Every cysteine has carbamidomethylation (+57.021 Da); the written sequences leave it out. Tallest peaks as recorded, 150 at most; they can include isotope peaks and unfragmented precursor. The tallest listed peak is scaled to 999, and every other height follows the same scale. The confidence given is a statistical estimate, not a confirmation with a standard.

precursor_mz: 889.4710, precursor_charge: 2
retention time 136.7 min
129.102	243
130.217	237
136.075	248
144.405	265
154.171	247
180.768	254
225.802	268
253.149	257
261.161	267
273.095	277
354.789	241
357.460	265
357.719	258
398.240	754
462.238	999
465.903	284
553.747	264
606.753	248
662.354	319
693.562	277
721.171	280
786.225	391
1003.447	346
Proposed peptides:
1. IFNTNNLWISLPAM[+15.9949]K [low]
Assignments: y1-H2O (129.102) | b2 (261.161) | y4-CH4SO (398.240) | y4 (462.238) | y6 (662.354)

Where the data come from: The material is from Sparus aurata. Protease used: trypsin. Tandem mass spectra were obtained on Q Exactive.